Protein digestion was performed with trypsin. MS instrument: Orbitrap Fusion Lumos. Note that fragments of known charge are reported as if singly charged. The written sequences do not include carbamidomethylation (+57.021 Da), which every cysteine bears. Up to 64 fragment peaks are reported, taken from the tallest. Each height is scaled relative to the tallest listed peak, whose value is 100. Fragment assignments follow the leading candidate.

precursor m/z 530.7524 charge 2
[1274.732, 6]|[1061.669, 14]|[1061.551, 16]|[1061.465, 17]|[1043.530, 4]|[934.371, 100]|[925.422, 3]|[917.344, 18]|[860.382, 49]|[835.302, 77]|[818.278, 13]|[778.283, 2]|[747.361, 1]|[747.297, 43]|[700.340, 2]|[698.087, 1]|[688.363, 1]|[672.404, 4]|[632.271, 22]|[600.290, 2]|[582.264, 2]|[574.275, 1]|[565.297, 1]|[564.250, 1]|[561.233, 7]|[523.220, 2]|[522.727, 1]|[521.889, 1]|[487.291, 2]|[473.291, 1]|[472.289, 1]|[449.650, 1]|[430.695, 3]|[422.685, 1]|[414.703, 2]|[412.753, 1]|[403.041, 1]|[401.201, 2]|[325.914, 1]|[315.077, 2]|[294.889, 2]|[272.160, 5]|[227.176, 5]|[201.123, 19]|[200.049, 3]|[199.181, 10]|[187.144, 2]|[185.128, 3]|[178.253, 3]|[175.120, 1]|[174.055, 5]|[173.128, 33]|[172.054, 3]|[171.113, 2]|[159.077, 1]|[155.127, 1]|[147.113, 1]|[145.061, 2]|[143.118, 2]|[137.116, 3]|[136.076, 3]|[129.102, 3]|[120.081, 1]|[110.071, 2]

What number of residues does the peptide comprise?
Length: 9 residues.

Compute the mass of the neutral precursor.
1059.490 Da, the result of (m/z minus 1.00728) times 2.

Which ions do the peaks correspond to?
y1 +R(+10) at 185.128; y2 +S at 272.160; y3 +E at 401.201; y4 +C at 561.233; y5 +A at 632.271; y6 +D at 747.297; y7 +L at 860.382; y7++ at 430.695; b2 +SL at 201.123; a2 at 173.128

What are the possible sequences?
SLLDACESR(+10) (prob. 99%)